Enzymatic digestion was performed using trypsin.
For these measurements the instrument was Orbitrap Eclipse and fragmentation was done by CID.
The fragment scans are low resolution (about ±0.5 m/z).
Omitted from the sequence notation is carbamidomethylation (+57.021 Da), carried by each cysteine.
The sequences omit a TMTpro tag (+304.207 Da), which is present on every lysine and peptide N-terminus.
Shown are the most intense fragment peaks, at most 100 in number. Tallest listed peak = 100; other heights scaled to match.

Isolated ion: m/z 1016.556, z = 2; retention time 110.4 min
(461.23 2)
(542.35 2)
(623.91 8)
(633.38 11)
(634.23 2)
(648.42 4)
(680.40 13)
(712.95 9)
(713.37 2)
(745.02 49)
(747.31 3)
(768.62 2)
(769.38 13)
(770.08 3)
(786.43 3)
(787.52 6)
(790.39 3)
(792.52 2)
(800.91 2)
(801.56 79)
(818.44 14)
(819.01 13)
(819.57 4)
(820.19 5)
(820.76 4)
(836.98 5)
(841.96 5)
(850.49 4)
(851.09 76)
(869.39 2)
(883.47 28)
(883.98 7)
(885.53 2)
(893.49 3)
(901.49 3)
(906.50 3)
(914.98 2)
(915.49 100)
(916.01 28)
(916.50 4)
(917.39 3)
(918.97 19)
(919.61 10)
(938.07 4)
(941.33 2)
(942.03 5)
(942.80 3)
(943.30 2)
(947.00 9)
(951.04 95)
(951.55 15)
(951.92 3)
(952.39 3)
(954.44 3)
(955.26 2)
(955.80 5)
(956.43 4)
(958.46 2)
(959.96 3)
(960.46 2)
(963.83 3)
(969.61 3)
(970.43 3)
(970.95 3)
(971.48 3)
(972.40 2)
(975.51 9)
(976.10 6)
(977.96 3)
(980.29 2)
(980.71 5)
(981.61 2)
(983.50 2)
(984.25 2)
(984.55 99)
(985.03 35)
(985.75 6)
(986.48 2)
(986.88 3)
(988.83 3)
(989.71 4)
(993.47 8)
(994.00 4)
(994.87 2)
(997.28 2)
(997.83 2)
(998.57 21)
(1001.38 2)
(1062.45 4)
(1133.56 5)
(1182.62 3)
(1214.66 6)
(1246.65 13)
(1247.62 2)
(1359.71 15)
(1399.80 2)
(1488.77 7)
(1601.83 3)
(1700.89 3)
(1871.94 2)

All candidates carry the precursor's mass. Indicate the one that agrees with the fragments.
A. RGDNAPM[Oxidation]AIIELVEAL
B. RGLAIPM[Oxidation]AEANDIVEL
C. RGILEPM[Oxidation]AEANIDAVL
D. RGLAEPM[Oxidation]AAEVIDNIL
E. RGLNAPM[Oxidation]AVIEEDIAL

Choose A, RGDNAPM[Oxidation]AIIELVEAL.

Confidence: 90%
Also possible: RGDNAP[Oxidation]MAIIELVEAL, probability 10%
Peak assignments, taking the likeliest candidate:
461.23 → b1
623.91 → b9++
633.38 → b3
634.23 → b3 13C
680.40 → b10++
745.02 → b11++
747.31 → b4
769.38 → y7-NH3
786.43 → y7
790.39 → a5
801.56 → b12++ or b5-NH3
818.44 → b5
851.09 → b13++
915.49 → b6
951.04 → b15++
1062.45 → b7
1133.56 → b8
1214.66 → y11
1246.65 → b9
1247.62 → b9 13C
1359.71 → b10
1399.80 → y13
1488.77 → b11
1601.83 → b12
1700.89 → b13